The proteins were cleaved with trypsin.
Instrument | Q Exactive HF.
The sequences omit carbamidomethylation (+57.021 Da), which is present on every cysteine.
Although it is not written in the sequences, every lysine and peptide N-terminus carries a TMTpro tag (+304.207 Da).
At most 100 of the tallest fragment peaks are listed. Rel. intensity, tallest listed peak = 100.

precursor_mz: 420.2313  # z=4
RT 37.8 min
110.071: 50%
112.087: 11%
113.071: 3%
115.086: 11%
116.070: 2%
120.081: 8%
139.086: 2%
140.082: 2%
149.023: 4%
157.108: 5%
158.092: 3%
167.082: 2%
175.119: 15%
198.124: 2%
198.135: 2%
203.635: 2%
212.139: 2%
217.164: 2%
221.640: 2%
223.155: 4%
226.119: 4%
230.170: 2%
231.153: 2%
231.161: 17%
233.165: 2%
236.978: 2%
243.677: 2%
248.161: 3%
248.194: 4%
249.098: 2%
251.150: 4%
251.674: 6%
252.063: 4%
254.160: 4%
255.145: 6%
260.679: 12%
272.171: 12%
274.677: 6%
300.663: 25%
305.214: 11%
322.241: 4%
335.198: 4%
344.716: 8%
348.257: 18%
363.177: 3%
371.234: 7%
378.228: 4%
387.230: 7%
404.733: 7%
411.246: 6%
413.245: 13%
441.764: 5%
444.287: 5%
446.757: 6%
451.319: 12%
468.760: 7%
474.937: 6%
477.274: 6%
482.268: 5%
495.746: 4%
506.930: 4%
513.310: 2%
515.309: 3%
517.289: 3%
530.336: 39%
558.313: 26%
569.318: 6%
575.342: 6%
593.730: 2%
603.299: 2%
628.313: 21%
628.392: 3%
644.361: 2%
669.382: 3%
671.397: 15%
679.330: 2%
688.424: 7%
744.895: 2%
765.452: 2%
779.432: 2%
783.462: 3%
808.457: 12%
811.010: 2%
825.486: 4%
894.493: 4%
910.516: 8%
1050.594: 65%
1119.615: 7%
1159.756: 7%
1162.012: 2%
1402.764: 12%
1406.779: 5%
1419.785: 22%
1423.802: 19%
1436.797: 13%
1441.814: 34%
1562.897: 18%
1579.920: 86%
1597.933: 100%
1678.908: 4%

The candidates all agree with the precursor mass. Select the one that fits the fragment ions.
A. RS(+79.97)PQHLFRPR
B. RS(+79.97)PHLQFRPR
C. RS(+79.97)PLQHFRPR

A: RS(+79.97)PQHLFRPR. The counts of b and y ions that match are 12 for A, 7 for B and 7 for C.

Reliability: 0.99
Matched peaks: 175.119 is y1 | 272.171 is y2 | 575.342 is y4 | 688.424 is y5 | 344.716 is y5²⁺ | 825.486 is y6 | 413.245 is y6²⁺ | 477.274 is y7²⁺ | 1050.594 is y8 | 231.161 is b1²⁺ | 628.313 is b2 | 495.746 is b5²⁺ | 157.108 is y1-H2O | 158.092 is y1-NH3 | 254.160 is y2-H2O | 255.145 is y2-NH3 | 411.246 is y3-NH3 | 558.313 is y4-NH3 | 671.397 is y5-NH3 | 808.457 is y6-NH3 | 404.733 is y6-NH3²⁺ | 468.760 is y7-NH3²⁺ | 517.289 is y8-NH3²⁺ | 1119.615 is y9-H3PO4 | 530.336 is b2-H3PO4 | 378.228 is b4-H3PO4²⁺ | 446.757 is b5-H3PO4²⁺ | 363.177 is internal PQH | 779.432 is internal PQHLFR | 110.071 is imm(H) | 112.087 is imm(R-NH3) | 120.081 is imm(F) | 305.214 is whole tag